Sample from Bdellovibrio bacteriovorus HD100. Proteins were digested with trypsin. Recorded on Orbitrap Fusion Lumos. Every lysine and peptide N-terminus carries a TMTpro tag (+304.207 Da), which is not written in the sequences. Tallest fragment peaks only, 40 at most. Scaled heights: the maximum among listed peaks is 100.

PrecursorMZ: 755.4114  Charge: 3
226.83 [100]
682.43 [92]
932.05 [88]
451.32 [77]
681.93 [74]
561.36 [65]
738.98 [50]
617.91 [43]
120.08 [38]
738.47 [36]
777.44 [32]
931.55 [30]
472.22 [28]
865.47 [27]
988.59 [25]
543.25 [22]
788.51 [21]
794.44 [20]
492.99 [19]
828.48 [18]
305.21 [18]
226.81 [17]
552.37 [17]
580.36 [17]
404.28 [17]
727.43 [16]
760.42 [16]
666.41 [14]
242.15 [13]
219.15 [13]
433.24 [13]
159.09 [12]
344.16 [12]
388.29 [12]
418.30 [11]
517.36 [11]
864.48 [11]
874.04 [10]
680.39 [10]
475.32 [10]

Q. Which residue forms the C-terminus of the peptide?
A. K (lysine).

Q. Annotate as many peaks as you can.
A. 451.32 is y1+ +K | 580.36 is y2+ +E | 727.43 is y3+ +F | 828.48 is y4+ +T | 418.30 is b1+ +L | 680.39 is b3+ +DF | 794.44 is b4+ +N | 865.47 is b5+ +A | 242.15 is int. ALG | 120.08 is F immonium | 159.09 is W immonium | 305.21 is whole tag

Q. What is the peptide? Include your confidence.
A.
1) LDFNALGSWQTFEK - 0.99

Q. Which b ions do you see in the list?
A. b1, b3, b4 and b5.

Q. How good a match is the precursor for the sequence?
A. Using the theoretical m/z of 755.4117, one obtains an error of -0.5 ppm.

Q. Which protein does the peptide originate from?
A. o-succinylbenzoate synthase (menC, Q6MQC7), residues 154 to 167.